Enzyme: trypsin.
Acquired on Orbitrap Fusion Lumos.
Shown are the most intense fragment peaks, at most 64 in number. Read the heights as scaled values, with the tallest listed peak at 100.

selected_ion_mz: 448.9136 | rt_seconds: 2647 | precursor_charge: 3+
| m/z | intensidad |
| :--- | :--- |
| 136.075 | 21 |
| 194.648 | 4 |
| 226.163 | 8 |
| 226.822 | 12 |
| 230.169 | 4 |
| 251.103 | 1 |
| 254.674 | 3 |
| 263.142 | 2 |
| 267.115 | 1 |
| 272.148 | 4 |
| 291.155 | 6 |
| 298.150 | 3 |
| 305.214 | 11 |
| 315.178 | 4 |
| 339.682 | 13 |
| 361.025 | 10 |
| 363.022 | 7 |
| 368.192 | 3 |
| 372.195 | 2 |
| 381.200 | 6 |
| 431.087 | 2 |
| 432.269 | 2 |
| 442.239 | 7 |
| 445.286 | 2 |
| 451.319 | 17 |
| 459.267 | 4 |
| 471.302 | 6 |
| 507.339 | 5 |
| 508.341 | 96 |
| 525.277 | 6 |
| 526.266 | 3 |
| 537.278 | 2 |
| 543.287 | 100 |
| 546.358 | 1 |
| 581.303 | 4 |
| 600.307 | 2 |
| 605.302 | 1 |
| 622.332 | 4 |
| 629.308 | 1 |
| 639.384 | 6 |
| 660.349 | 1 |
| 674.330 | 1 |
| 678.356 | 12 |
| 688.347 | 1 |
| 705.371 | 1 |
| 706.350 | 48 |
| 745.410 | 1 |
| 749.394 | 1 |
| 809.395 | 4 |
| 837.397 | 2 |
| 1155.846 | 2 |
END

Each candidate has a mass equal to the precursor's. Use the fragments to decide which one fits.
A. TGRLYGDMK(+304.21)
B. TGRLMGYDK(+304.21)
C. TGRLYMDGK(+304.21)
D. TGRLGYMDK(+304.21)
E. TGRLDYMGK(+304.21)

TGRLDYMGK(+304.21), choice E. b and y ions matched in the spectrum: 4 for A, 4 for B, 7 for C, 4 for D and 10 for E.

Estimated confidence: 0.99
Assigned peaks: 543.287 is b(5)+ | 508.341 is y(2)+ | 706.350 is b(6)+ | 136.075 is immonium Y | 451.319 is y(1)+ | 678.356 is a(6)+ | 305.214 is cleaved tag | 226.163 is y(1)++ | 442.239 is int(GRLD) | 639.384 is y(3)+ | 525.277 is b(5)-H2O+ | 809.395 is a(7)+ | 272.148 is b(5)++ | 315.178 is b(3)+ | 298.150 is b(3)-NH3+ | 254.674 is y(2)++ | 526.266 is b(5)-NH3+ | 263.142 is b(5)-H2O++ | 837.397 is b(7)+ | 688.347 is b(6)-H2O+